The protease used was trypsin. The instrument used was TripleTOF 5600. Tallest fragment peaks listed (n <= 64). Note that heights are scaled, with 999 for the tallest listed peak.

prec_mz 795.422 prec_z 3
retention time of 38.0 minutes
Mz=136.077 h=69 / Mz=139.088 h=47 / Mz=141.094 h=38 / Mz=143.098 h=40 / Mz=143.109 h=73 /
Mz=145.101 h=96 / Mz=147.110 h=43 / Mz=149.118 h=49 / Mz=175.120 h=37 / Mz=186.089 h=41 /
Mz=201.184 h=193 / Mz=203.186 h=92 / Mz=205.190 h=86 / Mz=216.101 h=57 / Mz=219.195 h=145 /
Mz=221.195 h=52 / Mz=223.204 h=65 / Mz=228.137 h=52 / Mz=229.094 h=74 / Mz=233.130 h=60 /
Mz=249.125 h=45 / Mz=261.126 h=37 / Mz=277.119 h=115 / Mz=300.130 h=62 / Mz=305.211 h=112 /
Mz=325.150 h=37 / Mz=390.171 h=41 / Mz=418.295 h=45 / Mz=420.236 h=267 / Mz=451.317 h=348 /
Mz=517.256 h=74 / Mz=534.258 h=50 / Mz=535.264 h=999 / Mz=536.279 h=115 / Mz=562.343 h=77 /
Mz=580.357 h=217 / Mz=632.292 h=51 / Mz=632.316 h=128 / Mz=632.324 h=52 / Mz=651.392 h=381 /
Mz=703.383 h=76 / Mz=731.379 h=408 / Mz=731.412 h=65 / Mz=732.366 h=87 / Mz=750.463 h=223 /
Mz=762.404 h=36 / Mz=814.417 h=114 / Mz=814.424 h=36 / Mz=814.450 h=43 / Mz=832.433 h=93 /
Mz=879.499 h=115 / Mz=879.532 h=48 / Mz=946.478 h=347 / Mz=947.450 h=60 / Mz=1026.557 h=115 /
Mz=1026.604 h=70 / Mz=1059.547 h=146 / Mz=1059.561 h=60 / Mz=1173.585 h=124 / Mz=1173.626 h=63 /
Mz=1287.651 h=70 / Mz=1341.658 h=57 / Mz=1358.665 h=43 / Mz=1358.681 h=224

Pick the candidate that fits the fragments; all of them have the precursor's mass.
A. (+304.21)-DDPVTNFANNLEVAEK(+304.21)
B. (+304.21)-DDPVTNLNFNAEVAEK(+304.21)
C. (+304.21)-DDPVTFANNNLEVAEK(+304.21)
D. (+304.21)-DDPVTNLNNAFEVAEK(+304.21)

Choice D ((+304.21)-DDPVTNLNNAFEVAEK(+304.21)). Matched b and y ions: 11 for A, 13 for B, 11 for C and 16 for D.

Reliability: 0.99
Explained peaks: 277.119 -> FE internal, 300.130 -> NNA internal, 305.211 -> cleaved tag, 420.236 -> b1+, 451.317 -> y1+, 517.256 -> b2-H2O+, 535.264 -> b2+, 562.343 -> y2-H2O+, 580.357 -> y2+, 632.316 -> b3+, 651.392 -> y3+, 731.379 -> b4+, 750.463 -> y4+, 814.424 -> b5-H2O+, 832.433 -> b5+, 879.499 -> y5+, 946.478 -> b6+, 1026.557 -> y6+, 1059.561 -> b7+, 1173.585 -> b8+, 1287.651 -> b9+, 1341.658 -> b10-NH3+, 1358.681 -> b10+